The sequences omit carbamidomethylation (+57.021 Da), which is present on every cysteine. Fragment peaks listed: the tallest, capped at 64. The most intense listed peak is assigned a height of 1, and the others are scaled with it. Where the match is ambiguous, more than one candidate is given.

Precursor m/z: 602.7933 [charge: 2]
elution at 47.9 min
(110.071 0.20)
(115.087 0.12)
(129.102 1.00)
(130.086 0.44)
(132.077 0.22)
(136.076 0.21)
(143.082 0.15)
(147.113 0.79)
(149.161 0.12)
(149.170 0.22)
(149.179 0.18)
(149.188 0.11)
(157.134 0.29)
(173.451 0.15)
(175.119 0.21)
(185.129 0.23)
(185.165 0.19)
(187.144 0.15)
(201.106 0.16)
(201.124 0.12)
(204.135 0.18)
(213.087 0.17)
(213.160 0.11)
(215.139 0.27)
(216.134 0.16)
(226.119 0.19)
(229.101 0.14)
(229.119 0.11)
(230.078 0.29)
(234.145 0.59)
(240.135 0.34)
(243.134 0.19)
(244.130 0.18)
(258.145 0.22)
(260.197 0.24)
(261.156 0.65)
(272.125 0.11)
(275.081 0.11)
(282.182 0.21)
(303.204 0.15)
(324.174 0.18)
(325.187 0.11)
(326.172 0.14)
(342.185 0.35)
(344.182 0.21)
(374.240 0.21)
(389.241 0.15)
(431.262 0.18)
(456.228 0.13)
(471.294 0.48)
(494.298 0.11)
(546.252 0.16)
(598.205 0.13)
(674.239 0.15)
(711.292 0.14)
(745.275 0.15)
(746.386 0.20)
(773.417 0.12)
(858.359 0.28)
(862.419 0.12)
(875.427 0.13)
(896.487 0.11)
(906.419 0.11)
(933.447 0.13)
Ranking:
  IANCHDFISK - 0.99
Modifications: only the fixed ones; Calculated mass: 1203.5706 Da; Error: +1.2 ppm; Matched intensity: 33%; Bond coverage: 8 of 9; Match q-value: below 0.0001; Protein's organism: Fusobacterium nucleatum
Annotation:
110.071: Imm-H
129.102: y1-H2O
130.086: y1-NH3
147.113: y1
157.134: a2
185.129: b2
216.134: y2-H2O
234.145: y2
494.298: y4
546.252: y9 2+
711.292: b6
746.386: y6
858.359: b7
906.419: y7

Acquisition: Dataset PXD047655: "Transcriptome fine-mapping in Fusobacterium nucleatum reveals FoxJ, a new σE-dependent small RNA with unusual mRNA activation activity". This sample is of Fusobacterium nucleatum subsp. nucleatum ATCC 23726 origin. Sample details: strain: ATCC 23726; material: cells; genome: NZ_CP028109.1. The digesting enzyme was trypsin. Acquired on Orbitrap Fusion with HCD.